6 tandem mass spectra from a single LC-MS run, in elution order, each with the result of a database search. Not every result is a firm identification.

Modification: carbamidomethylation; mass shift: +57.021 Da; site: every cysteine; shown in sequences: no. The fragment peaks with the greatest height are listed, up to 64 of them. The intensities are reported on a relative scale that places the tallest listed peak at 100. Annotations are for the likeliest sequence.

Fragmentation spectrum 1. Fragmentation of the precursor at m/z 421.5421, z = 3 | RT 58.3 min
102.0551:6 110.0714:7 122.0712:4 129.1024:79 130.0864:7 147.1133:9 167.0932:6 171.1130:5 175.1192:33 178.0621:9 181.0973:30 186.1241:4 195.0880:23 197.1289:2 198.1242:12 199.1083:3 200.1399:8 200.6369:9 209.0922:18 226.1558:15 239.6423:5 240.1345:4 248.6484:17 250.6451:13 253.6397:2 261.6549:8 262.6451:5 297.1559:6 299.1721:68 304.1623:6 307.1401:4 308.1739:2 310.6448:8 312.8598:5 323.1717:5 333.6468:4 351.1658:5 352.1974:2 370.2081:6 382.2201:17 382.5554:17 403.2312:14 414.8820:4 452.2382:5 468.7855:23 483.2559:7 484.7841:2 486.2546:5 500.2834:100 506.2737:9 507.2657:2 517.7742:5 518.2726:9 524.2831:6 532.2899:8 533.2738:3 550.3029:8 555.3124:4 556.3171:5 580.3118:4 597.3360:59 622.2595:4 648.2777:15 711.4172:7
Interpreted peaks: y1 +R (175.1192), y2 +E (304.1623), y3 +V (403.2312), y4 +P (500.2834), y4 2+ (250.6451), y5 +P (597.3360), y5 2+ (299.1721), b2 +AK (200.1399), b6 2+ (333.6468), y4-NH3 (483.2559), y5-NH3 (580.3118), b4-H3PO4 (370.2081), b6-H2O (648.2777), int PT-CO (171.1130), int PT-H2O (181.0973), int PV (197.1289), int PT (199.1083), imm E (102.0551)
Putative IDs: {"AKTS(+79.97)PTPPVER": "fairly high, 85%", "AKT(+79.97)SPTPPVER": "very low, 10%"}
Modifications: phosphorylation on S4
Molecular formula: C51H88N15O20P

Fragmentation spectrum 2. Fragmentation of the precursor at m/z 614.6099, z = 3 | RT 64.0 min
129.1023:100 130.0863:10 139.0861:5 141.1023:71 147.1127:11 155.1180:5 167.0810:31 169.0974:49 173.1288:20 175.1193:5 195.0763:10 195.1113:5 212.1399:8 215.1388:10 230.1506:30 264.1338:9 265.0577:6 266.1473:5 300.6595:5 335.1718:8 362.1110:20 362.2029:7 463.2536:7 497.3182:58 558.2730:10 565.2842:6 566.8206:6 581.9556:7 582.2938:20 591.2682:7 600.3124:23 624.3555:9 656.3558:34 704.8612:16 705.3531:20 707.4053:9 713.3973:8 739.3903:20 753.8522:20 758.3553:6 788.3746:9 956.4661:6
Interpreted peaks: y1 +K (147.1127), y4 +PPR (497.3182), b2 +AP (169.0974), b3 +P (266.1473), y1-H2O (129.1023), y1-NH3 (130.0863), y12-H3PO4 2+ (656.3558), y14-H3PO4 2+ (788.3746), b4-H3PO4 (335.1718), b7-H3PO4 (600.3124), a2 (141.1023), precursor-H3PO4 3+ (581.9556), int PP (195.1113), int PS(+79.97) (265.0577), int PPS(+79.97) (362.1110)
Putative IDs: {"APPS(+79.97)PPAPVM(+15.99)HS(+79.97)PPRK": "fairly high, 90%"}
Modifications: phosphorylation on S4, oxidation on M10 and phosphorylation on S12
Molecular formula: C75H122N22O26P2S
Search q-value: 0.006

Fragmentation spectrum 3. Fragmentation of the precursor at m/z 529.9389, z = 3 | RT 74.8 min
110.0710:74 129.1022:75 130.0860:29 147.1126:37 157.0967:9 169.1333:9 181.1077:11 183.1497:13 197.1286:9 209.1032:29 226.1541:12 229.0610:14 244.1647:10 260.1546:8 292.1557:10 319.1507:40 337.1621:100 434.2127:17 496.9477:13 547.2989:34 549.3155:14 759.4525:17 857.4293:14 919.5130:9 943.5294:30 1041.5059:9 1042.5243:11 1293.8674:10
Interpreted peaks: y1 +K (147.1126), y7 (857.4293), y9 +PS (1041.5059), b2 +HA (209.1032), b3 +Q (337.1621), b4 +P (434.2127), b5 +L (547.2989), y1-H2O (129.1022), y1-NH3 (130.0860), y5-H3PO4 (549.3155), y7-H3PO4 (759.4525), y9-H3PO4 (943.5294), b3-H2O (319.1507), a2 (181.1077), int PV-CO (169.1333), int PV (197.1286), imm H (110.0710)
Putative IDs: {"HAQPLPSPLHS(+79.97)PVK": "high, 99%"}
Modifications: phosphorylation on S11
Molecular formula: C69H111N20O21P
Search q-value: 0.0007

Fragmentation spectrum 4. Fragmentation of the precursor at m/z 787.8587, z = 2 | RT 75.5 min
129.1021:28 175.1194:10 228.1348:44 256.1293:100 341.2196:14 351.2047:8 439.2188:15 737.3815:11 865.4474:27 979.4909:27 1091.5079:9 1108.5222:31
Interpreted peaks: y3 +YEK (439.2188), y6 +AVQ (737.3815), y8 +GA (865.4474), y9 +N (979.4909), y10 +E (1108.5222), y1-H2O (129.1021), y10-NH3 (1091.5079), b3-H3PO4 (256.1293), int VQ (228.1348)
Putative IDs: {"SS(+79.97)VIENGAAVQYEK": "low, 60%", "S(+79.97)SVIENGAAVQYEK": "very low, 30%"}

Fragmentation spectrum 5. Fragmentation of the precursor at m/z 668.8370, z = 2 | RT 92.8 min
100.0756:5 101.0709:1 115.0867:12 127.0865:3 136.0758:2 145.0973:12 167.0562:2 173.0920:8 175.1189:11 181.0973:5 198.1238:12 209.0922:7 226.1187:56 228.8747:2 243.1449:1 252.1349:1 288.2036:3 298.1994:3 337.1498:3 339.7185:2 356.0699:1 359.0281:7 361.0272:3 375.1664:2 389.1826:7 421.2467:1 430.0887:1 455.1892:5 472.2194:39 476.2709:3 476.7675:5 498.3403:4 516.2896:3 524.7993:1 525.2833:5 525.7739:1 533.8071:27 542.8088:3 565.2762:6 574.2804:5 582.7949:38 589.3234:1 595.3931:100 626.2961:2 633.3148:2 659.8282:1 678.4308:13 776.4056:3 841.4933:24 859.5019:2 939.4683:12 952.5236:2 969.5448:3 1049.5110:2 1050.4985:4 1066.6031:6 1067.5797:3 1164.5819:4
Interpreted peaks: y1 +R (175.1189), y2 +I (288.2036), y4 +PL (498.3403), y5 +P (595.3931), y5 2+ (298.1994), y6 +T(+79.97) (776.4056), y7 +Y (939.4683), y9 +PQ (1164.5819), y9 2+ (582.7949), y10 2+ +T (633.3148), b2 +AT (173.0920), y6-H3PO4 (678.4308), y6-H3PO4 2+ (339.7185), y7-H3PO4 (841.4933), y7-H3PO4 2+ (421.2467), y8-H3PO4 (969.5448), y8-H2O (1049.5110), y8-NH3 (1050.4985), y9-H3PO4 (1066.6031), y9-H3PO4 2+ (533.8071), y9-NH3 2+ (574.2804), b3-H2O (252.1349), a2 (145.0973), precursor-H2O 2+ (659.8282), int PQ-CO (198.1238), int PQ (226.1187), int PQY (389.1826), imm Q (101.0709), imm Y (136.0758)
Putative IDs: {"ATPQYT(+79.97)PPLIR": "high, 99%"}
Modifications: phosphorylation on T6
Molecular formula: C58H94N15O19P
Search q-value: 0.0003

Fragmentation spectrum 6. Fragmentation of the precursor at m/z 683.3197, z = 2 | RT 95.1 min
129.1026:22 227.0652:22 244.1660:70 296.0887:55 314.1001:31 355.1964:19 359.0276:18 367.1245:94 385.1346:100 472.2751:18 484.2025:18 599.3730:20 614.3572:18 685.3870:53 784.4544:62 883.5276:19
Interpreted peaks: y2 +PK (244.1660), y4 +VE (472.2751), y6 +AA (614.3572), y7 +A (685.3870), y8 +V (784.4544), y9 +V (883.5276), y1-H2O (129.1026), y3-H2O (355.1964), b2-H3PO4 (227.0652), b3-H3PO4 (314.1001), b4-H3PO4 (385.1346), b5-H3PO4 (484.2025)
Putative IDs: {"(+42.01)-S(+79.97)DSAVVAAAVEPK": "low, 60%", "(+42.01)-SDS(+79.97)AVVAAAVEPK": "low, 40%"}

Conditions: The biological material was derived from Caenorhabditis elegans. The study asks how C. elegans encodes a learned salt concentration, and seeks neuronal targets of the kinase PKC-1. Neuron-specific proteins were biotinylated by pan-neuronal TurboID and enriched with streptavidin. Total and phosphopeptide profiles were then compared between pkc-1 loss-of-function mutants and worms expressing gain-of-function pkc-1 pan-neuronally, in triplicate. Young adult worms sonicated in PTS buffer; biotinylated proteins enriched on streptavidin agarose; reduced, alkylated, trypsin digested, detergent removed, C18 desalted. Peptides were produced with trypsin as the protease. Acquired on Q Exactive HF with HCD.